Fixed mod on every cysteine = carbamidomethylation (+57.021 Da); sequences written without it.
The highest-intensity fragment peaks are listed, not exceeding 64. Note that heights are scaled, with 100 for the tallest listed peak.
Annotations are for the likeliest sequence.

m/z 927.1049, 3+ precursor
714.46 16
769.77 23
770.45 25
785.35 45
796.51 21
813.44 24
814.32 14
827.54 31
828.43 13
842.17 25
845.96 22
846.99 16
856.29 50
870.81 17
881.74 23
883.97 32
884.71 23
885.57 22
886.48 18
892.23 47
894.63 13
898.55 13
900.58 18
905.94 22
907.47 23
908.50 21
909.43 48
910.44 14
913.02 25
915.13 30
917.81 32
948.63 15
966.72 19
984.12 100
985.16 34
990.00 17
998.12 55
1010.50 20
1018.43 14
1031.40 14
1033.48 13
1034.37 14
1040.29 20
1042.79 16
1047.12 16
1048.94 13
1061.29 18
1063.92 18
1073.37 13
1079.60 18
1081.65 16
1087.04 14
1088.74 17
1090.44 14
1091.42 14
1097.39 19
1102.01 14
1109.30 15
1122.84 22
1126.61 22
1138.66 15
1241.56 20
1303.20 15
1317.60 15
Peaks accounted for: y(6) at 785.35 | y(7) +A at 856.29 | y(13)^2 at 769.77 | y(14)^2 +D at 827.54 | y(15)^2 +I at 883.97 | y(16)^2 +E at 948.63 | y(17)^2 +A at 984.12 | y(18)^2 +V at 1033.48 | b(7) at 714.46 | b(8) +V at 813.44 | b(11) +AEI at 1126.61 | b(12) +D at 1241.56 | b(16)^2 at 842.17 | b(17)^2 +L at 898.55 | b(19)^2 +QA at 998.12 | b(24)^2 at 1303.20 | b(8) isotope at 814.32
Leading candidate: GLGCNVLVAEIDPICALQACMDGFR (90%)
Formula: C117H191N33O37S4
Monoisotopic mass: 2778.2961 Da
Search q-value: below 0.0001

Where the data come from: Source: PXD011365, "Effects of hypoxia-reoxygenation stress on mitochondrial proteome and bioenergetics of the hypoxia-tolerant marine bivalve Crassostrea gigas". The biological material was derived from Magallana gigas. Experimental condition: material: gill mitochondria; extract: phosphoprotein-enriched mitochondrial proteins. The enzyme used for digestion was trypsin. Fragment masses are of low resolution, good to about 0.5 m/z.